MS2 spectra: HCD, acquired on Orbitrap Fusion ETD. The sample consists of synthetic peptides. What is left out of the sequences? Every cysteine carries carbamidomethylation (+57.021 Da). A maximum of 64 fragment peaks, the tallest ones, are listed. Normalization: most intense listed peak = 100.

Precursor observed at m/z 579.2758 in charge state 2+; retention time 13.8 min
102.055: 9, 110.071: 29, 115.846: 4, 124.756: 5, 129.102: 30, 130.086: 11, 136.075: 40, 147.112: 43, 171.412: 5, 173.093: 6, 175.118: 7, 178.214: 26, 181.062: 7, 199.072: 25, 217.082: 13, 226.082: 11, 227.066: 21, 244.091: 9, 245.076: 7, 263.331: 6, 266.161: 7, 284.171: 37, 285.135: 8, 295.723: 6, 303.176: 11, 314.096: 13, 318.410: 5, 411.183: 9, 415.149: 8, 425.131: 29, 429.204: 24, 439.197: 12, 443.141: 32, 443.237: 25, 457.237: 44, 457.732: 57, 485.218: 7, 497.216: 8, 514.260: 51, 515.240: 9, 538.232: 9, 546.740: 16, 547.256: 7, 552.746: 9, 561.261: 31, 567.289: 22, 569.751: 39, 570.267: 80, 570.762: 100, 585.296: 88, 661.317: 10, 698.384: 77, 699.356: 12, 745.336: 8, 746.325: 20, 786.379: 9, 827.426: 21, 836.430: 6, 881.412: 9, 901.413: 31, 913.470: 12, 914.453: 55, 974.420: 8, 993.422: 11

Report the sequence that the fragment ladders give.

Neutral mass 1156.537 Da (precursor m/z 579.2758, 2+).

Series: y; read from: C-terminus; start: water plus a proton (19.018):
y1 147.112: +128.094 = K
y2 284.171: +137.059 = H
y4 514.260: +230.089 = maybe E + T, or M + V; order not shown
y5 585.296: +71.036 = A
y6 698.384: +113.088 = L/I
y7 827.426: +129.042 = E
y8 914.453: +87.027 = S
How far from the last y ion to MH+? 243.09 = maybe D + Q, or E + N, or G + W; order not shown

Start at 1.007 (a proton) and follow the b series from the N-terminus:
b2 244.091: +243.084 = maybe D + Q, or E + N, or G + W; order not shown
b 745.336: +501.245 = an open gap
From the last b ion up to MH+ less water: 394.20 = an open gap

Across the two ladders, b 745.336 to the complement of y 514.260: 101.04 = T
Across the two ladders, b 745.336 to the complement of y 284.171: 129.04 = E

These steps get as far as [gap 243.084]SELATEHK, leaving the gaps open. L = Leu or Ile.

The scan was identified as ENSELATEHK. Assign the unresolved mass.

243.084 = EN (calculated 243.086)
The whole peptide comes to 1156.536 Da, against 1156.537 measured.

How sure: 0.99
Ions assigned: a1 at 102.055; immonium H at 110.071; y1-H2O at 129.102; y1-NH3 at 130.086; y1 at 147.112; internal-AT at 173.093; internal-SE-H2O at 199.072; internal-SE at 217.082; b2-H2O at 226.082; b2-NH3 at 227.066; b2 at 244.091; y2-H2O at 266.161; y2 at 284.171; b3-NH3 at 314.096; internal-ATEH at 439.197; b4-NH3 at 443.141; y8 2+ at 457.732; y4 at 514.260; y5-H2O at 567.289; p-H2O 2+ at 570.267; p-NH3 2+ at 570.762; y5 at 585.296; y6 at 698.384; b7 at 745.336; y7 at 827.426; y8 at 914.453; b9-H2O at 993.422